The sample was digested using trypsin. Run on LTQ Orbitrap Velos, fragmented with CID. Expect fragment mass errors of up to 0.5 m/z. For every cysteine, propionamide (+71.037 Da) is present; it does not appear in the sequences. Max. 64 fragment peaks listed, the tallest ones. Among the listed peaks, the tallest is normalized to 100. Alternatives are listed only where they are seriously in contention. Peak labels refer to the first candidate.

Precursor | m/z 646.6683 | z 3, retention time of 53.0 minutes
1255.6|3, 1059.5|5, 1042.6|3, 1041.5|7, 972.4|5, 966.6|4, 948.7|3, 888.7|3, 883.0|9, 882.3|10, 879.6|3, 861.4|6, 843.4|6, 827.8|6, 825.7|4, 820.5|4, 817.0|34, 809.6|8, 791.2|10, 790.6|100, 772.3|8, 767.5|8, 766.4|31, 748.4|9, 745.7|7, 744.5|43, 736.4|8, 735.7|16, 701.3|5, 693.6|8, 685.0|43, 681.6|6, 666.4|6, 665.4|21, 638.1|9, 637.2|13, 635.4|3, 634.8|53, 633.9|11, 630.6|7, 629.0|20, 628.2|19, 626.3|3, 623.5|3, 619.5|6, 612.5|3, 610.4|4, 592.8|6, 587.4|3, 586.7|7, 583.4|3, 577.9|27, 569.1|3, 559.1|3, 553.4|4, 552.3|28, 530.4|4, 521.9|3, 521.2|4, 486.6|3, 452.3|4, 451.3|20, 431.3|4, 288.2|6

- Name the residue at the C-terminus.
  It is arginine (R).

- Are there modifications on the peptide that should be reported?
  No, none.

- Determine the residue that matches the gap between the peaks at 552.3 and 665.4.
  Observed 113.1, residue mass 113.1, matched to leucine or isoleucine (L/I).

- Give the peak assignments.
  y2 288.2, b5 431.3, y3 451.3, y3 iso1 452.3, b12-H2O 2+ 521.2, b12 2+ 530.4, y4 552.3, y4 iso1 553.4, b13-H2O 2+ 577.9, y11-H2O 2+ 610.4, y11 2+ 619.5, b14-H2O 2+ 628.2, b14 2+ 637.2, y5 665.4, y5 iso1 666.4, b15-H2O 2+ 685.0, b15 2+ 693.6, b8 701.3, b16 2+ 744.5, y6-H2O 748.4, y6 766.4, y6 iso1 767.5, b9 772.3, b17-H2O 2+ 817.0, b10 843.4, y7 879.6, b18 2+ 882.3, y8 966.6, b11 972.4, b12-H2O 1041.5, b12-H2O iso1 1042.6, b12 1059.5, b14-H2O 1255.6

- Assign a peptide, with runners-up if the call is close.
    SGGTQQAAAAESLTLTYIR: almost certain

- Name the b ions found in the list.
  b5, b8, b9, b10, b11, b12, b14, b15, b16 and b18.

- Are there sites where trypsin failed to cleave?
  Count: 0.

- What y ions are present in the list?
  y2, y3, y4, y5, y6, y7, y8 and y11.